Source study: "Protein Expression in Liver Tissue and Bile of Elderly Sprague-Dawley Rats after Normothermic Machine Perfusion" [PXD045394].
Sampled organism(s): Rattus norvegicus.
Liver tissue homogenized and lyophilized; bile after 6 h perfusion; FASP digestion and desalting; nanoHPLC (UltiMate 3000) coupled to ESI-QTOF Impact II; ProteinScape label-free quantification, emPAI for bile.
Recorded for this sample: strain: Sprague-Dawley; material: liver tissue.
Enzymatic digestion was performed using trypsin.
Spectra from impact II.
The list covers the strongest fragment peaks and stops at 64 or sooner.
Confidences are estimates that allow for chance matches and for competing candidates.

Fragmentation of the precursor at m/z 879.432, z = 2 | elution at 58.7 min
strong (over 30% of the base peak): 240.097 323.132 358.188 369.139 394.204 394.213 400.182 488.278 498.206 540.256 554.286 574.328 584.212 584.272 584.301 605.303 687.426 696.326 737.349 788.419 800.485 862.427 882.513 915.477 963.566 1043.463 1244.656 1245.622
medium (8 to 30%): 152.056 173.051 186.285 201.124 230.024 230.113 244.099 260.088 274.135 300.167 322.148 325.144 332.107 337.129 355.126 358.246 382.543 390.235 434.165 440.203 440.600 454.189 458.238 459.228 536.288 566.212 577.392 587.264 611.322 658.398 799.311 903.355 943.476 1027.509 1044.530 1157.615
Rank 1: QEQQSLEQEGLEALR (near certain)
Chemical formula: C72H120N22O29; Share of listed intensity explained: 25%; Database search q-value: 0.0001; Protein's organism: Rattus norvegicus; Measured neutral mass: 1756.849 Da; Residues whose order the peaks leave open: Q1-Q4, G10-L11, E12-R15
Labelled peaks: y4 488.278 | y6 658.398 | y7++ 394.213 | y8 915.477 | y9 1044.530 | y10 1157.615 | y11 1244.656 | y9-NH3 1027.509 | b2-H2O 240.097 | b3-NH3 369.139 | b6-H2O 696.326 | a2 230.113